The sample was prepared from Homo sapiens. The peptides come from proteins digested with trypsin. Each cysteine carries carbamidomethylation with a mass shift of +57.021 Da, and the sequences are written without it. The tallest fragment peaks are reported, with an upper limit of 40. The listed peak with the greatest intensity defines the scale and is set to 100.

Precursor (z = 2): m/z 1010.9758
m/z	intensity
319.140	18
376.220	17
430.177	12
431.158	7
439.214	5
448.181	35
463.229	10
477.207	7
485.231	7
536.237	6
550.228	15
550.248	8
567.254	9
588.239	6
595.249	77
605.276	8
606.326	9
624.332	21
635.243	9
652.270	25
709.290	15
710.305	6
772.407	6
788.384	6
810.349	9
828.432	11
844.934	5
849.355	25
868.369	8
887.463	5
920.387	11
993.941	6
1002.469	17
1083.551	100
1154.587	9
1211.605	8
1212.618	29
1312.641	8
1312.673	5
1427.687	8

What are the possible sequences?
- (ac)-SGFNFGGTGAPTGGFTFGTAK (99%)

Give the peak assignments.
{"319.140": "internal GFN", "376.220": "y4", "430.177": "b4-H2O", "431.158": "b4-NH3", "448.181": "b4", "485.231": "y10-NH3 2+", "567.254": "a5", "595.249": "b5", "606.326": "y6-H2O", "624.332": "y6", "635.243": "b6-NH3", "652.270": "b6", "709.290": "b7", "810.349": "b8", "828.432": "y8", "849.355": "b9-H2O", "920.387": "b10-H2O", "1002.469": "precursor-NH3 2+", "1083.551": "y11", "1154.587": "y12", "1211.605": "y13", "1312.641": "y14"}

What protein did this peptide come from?
Nuclear pore glycoprotein p62 (NUP62, P37198), residues 2 to 22.

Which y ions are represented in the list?
y4, y6, y8, y11, y12, y13 and y14.